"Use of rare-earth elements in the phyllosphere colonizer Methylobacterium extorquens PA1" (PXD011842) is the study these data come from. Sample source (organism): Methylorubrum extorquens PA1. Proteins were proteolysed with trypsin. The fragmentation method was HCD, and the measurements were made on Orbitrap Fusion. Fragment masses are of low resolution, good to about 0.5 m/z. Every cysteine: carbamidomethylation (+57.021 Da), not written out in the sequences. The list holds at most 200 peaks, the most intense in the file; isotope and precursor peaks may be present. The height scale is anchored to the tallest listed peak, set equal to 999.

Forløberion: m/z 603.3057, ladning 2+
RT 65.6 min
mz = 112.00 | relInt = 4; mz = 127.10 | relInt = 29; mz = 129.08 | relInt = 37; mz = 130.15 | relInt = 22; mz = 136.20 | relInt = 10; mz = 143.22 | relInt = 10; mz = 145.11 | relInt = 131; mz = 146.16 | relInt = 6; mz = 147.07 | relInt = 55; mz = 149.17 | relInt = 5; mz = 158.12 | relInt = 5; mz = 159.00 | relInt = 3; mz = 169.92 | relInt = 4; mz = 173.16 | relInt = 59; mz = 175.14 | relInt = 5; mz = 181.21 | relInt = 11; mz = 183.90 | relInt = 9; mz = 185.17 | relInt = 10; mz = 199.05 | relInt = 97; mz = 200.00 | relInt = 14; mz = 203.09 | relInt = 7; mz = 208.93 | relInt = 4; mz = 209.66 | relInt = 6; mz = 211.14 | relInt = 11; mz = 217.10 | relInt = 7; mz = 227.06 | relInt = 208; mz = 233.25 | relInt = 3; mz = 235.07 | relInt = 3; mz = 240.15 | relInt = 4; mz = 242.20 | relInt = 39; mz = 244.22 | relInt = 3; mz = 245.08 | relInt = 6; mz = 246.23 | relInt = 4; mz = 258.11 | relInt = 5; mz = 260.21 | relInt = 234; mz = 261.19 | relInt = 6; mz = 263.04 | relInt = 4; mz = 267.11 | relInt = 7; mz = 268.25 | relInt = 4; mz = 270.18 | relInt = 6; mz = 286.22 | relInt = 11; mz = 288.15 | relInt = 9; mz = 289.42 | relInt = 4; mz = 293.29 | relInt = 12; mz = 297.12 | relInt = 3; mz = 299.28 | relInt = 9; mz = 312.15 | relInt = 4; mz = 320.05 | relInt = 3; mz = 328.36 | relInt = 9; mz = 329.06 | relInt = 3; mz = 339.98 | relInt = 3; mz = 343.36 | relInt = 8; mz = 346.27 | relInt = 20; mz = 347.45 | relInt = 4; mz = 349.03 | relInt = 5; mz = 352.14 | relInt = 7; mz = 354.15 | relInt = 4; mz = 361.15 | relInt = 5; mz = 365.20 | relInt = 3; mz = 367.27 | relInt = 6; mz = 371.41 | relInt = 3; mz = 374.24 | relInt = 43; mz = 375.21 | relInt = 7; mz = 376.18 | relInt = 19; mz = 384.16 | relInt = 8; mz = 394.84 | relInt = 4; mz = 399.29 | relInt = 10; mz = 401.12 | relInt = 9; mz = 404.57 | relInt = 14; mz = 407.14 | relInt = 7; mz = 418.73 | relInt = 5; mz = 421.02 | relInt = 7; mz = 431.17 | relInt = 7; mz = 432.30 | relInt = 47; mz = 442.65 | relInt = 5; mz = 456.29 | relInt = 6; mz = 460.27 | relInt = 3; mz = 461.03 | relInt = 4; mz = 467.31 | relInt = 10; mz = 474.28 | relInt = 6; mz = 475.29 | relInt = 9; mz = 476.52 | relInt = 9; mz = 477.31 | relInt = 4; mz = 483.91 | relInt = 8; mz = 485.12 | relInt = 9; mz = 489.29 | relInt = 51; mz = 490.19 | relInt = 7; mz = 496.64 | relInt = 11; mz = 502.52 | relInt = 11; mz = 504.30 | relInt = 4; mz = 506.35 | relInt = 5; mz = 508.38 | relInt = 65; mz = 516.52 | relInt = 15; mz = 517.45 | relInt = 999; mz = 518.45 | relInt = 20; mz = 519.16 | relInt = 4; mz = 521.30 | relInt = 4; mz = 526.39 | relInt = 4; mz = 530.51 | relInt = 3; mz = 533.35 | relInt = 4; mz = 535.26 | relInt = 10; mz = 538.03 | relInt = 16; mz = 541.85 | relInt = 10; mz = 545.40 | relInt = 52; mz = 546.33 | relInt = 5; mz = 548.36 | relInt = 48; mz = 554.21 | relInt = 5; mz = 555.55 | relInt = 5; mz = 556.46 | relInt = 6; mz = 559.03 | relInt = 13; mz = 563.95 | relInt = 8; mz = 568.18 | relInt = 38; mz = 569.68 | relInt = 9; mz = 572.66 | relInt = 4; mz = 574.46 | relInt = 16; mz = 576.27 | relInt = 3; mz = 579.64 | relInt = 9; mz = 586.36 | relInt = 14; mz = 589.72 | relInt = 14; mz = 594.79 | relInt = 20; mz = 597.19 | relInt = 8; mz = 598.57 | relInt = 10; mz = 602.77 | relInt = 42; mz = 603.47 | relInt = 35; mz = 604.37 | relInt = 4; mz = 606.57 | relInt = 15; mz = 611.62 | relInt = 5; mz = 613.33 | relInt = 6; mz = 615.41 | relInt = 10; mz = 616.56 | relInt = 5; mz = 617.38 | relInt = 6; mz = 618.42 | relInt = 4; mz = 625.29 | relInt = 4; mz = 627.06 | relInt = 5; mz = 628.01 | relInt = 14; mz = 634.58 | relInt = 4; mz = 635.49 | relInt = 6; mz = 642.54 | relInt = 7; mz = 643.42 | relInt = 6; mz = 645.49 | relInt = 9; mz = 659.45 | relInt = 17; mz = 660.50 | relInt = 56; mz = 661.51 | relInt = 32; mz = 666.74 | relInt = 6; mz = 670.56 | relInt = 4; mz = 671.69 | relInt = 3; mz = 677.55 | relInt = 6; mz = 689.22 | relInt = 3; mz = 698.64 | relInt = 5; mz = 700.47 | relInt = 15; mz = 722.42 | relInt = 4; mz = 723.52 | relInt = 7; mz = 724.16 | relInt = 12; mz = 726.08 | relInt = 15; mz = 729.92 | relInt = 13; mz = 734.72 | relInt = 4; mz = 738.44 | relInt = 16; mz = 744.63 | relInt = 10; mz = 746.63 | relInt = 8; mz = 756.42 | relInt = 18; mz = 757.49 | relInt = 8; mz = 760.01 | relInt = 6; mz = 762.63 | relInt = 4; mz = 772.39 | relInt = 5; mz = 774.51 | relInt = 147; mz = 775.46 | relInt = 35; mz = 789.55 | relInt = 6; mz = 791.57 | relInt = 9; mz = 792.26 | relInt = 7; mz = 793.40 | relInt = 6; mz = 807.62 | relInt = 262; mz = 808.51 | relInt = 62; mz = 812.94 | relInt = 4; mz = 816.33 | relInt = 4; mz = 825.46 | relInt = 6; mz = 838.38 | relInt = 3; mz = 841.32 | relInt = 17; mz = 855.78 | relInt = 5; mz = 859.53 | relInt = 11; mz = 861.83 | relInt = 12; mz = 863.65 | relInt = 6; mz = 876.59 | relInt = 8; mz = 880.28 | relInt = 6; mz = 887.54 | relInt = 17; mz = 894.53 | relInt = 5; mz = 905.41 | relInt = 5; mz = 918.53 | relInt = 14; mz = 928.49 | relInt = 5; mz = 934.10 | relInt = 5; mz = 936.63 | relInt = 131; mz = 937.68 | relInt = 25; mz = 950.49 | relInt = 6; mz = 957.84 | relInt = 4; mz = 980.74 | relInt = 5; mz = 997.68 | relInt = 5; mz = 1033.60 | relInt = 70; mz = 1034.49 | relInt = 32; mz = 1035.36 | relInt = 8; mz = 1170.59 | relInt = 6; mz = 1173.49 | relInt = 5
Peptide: ATPEFDLGDIK 99%
Precursor mass error: -0.6 ppm
Explained intensity: 57%
Backbone bonds with an ion: 9 of 10
From protein: Ribosome-recycling factor (frr, A9W4H6)
Position in protein: 2-12
Observed mass: 1204.597 Da
Residues whose order the peaks leave open: G8-D9
Identified fragments: y1-H2O = 129.08; a2 = 145.11; y1 = 147.07; b2 = 173.16; y2 = 260.21; y4 = 432.30; y9-H2O++ = 508.38; y9++ = 517.45; y5 = 545.40; y10++ = 568.18; y6 = 660.50; b7 = 774.51; b7 iso1 = 775.46; y7 = 807.62; y7 iso1 = 808.51; y8 = 936.63; y8 iso1 = 937.68; y9 = 1033.60; y9 iso1 = 1034.49